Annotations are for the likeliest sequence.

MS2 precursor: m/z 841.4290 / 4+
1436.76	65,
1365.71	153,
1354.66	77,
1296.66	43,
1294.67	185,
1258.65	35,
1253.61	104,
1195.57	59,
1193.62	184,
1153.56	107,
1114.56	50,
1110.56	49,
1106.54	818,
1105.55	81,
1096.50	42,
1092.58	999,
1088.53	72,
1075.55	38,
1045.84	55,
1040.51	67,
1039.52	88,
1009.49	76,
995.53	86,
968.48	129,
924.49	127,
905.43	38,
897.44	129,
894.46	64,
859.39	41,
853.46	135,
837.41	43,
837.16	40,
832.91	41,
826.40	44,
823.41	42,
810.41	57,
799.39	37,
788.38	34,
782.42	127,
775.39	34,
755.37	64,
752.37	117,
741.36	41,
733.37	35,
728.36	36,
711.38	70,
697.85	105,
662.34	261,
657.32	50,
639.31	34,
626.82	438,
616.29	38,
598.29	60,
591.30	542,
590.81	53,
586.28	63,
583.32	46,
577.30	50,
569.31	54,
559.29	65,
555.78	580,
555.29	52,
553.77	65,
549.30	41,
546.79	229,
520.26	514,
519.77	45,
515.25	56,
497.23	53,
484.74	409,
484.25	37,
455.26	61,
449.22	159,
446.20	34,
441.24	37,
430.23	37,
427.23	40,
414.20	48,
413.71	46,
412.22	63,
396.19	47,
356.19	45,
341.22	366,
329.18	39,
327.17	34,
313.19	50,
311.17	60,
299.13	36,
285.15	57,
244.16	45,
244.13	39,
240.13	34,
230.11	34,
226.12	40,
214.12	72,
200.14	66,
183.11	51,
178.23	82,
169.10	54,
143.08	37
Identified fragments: y2+ +PK = 244.16; y3+ +P = 341.22; y4+ +N = 455.26; y5+ +Q = 583.32; y6+ +Q = 711.38; y6++ = 356.19; y7+ +A = 782.42; y8+ +A = 853.46; y8++ = 427.23; y9+ +A = 924.49; y10+ +A = 995.53; y11+ +P = 1092.58; y11++ = 546.79; y12+ +T = 1193.62; y13+ +T = 1294.67; y14+ +A = 1365.71; y15+ +A = 1436.76; b3+ +LAQ = 313.19; b4+ +Q = 441.24; b5+ +Q = 569.31; b7+ +AN(deam) = 755.37; b8+ +A = 826.40; b9+ +A = 897.44; b10+ +A = 968.48; b11+ +A = 1039.52; b12+ +A = 1110.56; y11-NH3+ = 1075.55; internal AAA = 214.12; internal AAT-H2O = 226.12; internal PAA = 240.13; internal AAT = 244.13; internal AAAA = 285.15; internal PAAA = 311.17
Ranking:
  LAQQQAN(deam)AAAAAAAAAATATSTAATTPAAAAQQNPPK: fairly high, 95%
Modifications: deamidation on N7
Elemental formula: C140H232N44O52
Error: +0.2 ppm
Explained intensity: 37%
Backbone bonds with an ion: 23 of 36
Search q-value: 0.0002
Source protein: F-box-like/WD repeat-containing protein TBL1X (Tbl1x, Q9QXE7)
Residues: 103-139
Protein's organism: Mus musculus
Neutral mass: 3361.687 Da
Residues the ladder does not order: L1-Q3, A6-N7, A13-T22, P36-K37

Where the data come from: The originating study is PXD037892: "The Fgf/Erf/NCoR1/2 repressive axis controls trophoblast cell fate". This one is from Mus musculus. The sample: strain: TSGFP trophoblast stem cell line; material: trophoblast stem cells; genotype: Tbl1x-3xFlag overexpression; treatment: PD0325901; dose: 3 µM; extract: anti-FLAG co-immunoprecipitation of nuclear extract, on-bead digest; method: Orbitrap Fusion Lumos. Proteolytic enzyme: trypsin. The method of fragmentation was HCD.